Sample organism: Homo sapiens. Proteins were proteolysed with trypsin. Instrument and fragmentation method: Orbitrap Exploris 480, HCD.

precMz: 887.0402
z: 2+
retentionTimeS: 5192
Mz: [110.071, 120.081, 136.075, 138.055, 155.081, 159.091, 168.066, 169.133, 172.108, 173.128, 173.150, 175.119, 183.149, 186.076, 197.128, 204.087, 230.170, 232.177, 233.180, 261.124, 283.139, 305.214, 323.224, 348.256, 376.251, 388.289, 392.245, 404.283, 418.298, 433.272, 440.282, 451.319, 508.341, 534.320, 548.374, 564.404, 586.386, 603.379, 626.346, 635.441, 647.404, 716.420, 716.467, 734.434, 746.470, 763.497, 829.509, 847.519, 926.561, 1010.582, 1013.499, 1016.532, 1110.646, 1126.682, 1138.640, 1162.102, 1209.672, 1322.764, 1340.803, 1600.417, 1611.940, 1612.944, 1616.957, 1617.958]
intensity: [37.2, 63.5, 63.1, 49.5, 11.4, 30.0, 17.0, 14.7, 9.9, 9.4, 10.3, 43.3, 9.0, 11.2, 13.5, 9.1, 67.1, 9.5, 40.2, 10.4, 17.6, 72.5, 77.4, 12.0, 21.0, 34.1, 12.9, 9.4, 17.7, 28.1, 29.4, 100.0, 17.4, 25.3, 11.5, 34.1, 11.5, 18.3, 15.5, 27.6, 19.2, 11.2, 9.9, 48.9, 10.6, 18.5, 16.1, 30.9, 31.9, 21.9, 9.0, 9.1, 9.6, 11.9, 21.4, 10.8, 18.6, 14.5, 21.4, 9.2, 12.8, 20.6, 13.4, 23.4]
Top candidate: (tmtpro)-QTLSIYQALK(tmtpro)
Certainty: 0.99
PTMs: a TMTpro tag on the N-terminus and a TMTpro tag on K10 | Elemental formula: C69[13C]14H139N15[15N]4O22 | Calculated mass: 1772.0693 Da | Precursor mass error: -2.0 ppm | Bond coverage: 9 of 9 | Protein: Plectin (PLEC, Q15149) | Organism: Homo sapiens | Precursor neutral mass: 1772.066 Da
Annotation: 451.319 y(1) | 305.214 whole tag | 136.075 imm. Y | 734.434 b(4) | 564.404 y(2) | 926.561 y(5) | 847.519 b(5) | 433.272 b(1) | 635.441 y(3) | 534.320 b(2) | 1010.582 b(6) | 1340.803 y(9) | 1138.640 b(7) | 647.404 b(3) | 1209.672 b(8) | 763.497 y(4) | 829.509 b(5)-H2O | 1322.764 b(9) | 1126.682 y(7) | 716.420 b(4)-H2O | 746.470 y(4)-NH3 | 1110.646 a(7)